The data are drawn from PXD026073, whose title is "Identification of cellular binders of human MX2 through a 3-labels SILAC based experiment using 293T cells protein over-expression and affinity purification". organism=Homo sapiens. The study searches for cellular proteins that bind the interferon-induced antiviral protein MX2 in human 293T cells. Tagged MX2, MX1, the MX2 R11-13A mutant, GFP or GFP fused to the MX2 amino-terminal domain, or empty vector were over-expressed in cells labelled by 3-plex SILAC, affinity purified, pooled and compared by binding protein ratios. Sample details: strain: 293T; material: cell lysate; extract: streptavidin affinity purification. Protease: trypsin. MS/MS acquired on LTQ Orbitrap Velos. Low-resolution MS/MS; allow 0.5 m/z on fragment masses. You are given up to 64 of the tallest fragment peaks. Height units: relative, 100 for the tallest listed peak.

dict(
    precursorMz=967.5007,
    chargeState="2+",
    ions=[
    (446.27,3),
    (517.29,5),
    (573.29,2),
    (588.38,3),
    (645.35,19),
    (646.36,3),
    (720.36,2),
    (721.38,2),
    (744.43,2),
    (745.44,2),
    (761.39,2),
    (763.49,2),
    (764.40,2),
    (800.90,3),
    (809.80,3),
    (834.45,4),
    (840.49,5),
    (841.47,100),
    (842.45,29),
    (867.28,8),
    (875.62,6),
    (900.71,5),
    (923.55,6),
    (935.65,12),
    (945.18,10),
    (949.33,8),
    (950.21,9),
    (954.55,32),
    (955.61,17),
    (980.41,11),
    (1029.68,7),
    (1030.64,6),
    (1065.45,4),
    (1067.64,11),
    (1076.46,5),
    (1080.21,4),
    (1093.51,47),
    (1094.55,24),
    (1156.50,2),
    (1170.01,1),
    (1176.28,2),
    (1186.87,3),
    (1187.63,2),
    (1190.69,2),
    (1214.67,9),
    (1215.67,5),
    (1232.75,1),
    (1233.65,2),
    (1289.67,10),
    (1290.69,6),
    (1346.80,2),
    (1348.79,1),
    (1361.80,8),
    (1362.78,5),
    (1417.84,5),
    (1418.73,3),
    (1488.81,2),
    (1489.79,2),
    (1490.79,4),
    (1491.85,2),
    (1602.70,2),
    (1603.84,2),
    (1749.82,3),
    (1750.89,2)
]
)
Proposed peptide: LAMQEFM[Oxidation]ILPVGAANFR[Label:13C(6)15N(4)]
Probability: 99%
Mods: oxidation on M7 and a heavy SILAC label on R17
Chemical formula: C81[13C]6H138N18[15N]4O23S2
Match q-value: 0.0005
Protein: Alpha-enolase (ENO1, P06733)
Protein's organism: Homo sapiens
Precursor neutral mass: 1932.987 Da
What each peak is:
ion	m/z
y3	446.27
y4	517.29
b5	573.29
y5	588.38
y6	645.35
y6 iso1	646.36
b6	720.36
y7	744.43
y14-H2O 2+	800.90
y8	841.47
y8 iso1	842.45
b7	867.28
y15 2+	875.62
y9	954.55
y9 iso1	955.61
b8	980.41
y10	1067.64
b9-NH3	1076.46
b9	1093.51
b9 iso1	1094.55
b10	1190.69
y11	1214.67
y11 iso1	1215.67
b11	1289.67
b11 iso1	1290.69
y12	1361.80
y12 iso1	1362.78
b13	1417.84
b13 iso1	1418.73
b14	1488.81
b14 iso1	1489.79
y13	1490.79
y13 iso1	1491.85